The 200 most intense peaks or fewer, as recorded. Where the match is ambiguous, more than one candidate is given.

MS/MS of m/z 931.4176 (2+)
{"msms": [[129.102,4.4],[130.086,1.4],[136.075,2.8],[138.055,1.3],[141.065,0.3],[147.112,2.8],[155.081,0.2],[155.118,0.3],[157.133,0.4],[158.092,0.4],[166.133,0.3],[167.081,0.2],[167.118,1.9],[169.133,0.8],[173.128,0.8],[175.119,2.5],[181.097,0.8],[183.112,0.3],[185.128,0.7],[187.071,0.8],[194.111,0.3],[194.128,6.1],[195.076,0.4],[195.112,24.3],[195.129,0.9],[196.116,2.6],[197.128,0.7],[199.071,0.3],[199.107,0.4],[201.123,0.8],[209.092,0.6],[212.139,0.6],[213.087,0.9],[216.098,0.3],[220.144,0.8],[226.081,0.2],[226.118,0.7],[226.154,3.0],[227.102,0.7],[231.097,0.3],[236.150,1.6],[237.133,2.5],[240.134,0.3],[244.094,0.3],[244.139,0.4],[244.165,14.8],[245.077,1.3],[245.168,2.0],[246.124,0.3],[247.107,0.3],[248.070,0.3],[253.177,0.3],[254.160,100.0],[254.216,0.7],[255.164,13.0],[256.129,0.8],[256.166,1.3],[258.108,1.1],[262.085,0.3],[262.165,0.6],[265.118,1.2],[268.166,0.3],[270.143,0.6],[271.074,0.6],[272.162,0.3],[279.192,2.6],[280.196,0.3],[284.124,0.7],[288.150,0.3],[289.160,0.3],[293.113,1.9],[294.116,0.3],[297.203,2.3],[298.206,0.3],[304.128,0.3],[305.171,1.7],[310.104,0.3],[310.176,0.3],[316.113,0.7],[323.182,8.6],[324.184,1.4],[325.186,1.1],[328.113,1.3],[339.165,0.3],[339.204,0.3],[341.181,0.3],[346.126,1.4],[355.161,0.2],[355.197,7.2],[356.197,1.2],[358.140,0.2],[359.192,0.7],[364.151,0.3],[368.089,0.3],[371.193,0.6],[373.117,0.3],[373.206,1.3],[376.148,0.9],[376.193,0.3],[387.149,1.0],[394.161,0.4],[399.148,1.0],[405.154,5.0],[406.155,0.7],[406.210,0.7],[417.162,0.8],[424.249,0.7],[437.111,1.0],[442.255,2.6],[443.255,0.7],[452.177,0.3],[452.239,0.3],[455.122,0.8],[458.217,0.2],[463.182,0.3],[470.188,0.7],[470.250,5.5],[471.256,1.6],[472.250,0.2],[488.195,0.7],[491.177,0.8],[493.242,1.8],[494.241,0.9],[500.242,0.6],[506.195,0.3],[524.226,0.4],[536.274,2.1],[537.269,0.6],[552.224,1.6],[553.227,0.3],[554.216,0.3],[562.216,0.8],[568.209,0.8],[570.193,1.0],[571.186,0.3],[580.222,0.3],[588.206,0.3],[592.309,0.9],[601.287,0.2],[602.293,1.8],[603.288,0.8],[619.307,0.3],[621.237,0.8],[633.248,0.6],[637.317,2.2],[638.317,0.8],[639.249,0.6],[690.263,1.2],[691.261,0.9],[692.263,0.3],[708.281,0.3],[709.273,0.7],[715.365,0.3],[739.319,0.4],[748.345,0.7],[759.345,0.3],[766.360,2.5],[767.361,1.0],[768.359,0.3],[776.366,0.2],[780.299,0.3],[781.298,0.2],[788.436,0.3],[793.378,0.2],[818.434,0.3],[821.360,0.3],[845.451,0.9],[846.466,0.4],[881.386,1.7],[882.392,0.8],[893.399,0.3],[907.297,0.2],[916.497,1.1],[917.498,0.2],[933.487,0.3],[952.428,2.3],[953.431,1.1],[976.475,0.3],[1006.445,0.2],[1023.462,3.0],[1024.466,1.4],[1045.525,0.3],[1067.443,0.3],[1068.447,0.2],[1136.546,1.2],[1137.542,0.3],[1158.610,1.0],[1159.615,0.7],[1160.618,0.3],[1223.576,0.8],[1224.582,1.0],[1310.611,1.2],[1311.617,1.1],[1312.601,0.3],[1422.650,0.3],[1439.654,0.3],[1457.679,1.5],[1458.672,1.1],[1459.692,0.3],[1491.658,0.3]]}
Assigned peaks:
b2	254.160
y2	244.165
b2 iso1	255.164
y3-H2O	355.197
b3	405.154
y1-H2O	129.102
y9	1023.462
y2-H2O	226.154
y1	147.112
Y immonium	136.075
y6	766.360
b2-NH3	237.133
y8	952.428
y5	637.317
y4	536.274
y2 iso1	245.168
int. YE	293.113
y7	881.386
b4	552.224
b2-H2O	236.150
y13	1457.679
y1-NH3	130.086
y9 iso1	1024.466
int. DET	346.126
int. LAA	256.166
int. DE	245.077
y3	373.206
int. DET-H2O	328.113
int. TY	265.118
y10	1136.546
y3-H2O iso1	356.197
y12	1310.611
y13 iso1	1458.672
y8 iso1	953.431
int. AAD	258.108
y12 iso1	1311.617
int. AADE	387.149
y11 iso1	1224.582
y6 iso1	767.361
int. ETY-H2O	376.148
int. ET-H2O	213.087
int. SL	201.123
y5 iso1	638.317
int. SL-CO	173.128
int. ADET	417.162
y7 iso1	882.392
int. AD	187.071
y11	1223.576
b5-H2O	621.237
y11-H2O^2	603.288
y6-H2O	748.345
b3 iso1	406.155
int. LA	185.128
int. SSLA	359.192
int. ADE	316.113
int. EP	227.102
int. EP-H2O	209.092
int. LAAD	371.193
b5	639.249
int. LA-CO	157.133
a4	524.226
int. ETY	394.161
int. EP-CO	199.107
int. ET	231.097
y10 iso1	1137.542
y13-H2O	1439.654
int. SLA	272.162
y6 iso2	768.359
b7-H2O	821.360
y5-H2O	619.307
b6-H2O	708.281
b4 iso1	553.227
int. SL-H2O	183.112
int. TY-H2O	247.107
int. YE iso1	294.116
Candidate: RPC[+47.9847]FSSLAADETYEPK 0.90
Theoretical neutral mass: 1860.8200 Da; Cleavages seen: 14 of 15; Observed mass: 1860.821 Da

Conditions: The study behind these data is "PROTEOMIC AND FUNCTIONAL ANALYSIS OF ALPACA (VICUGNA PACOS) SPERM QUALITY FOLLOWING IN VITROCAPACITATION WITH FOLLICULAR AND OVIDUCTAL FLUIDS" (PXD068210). Sample source (organism): Vicugna pacos. Sample details: material: follicular fluid; time: preovulatory (7-9 mm follicles). Proteins were proteolysed with trypsin. How were the spectra acquired? On Q Exactive, using HCD.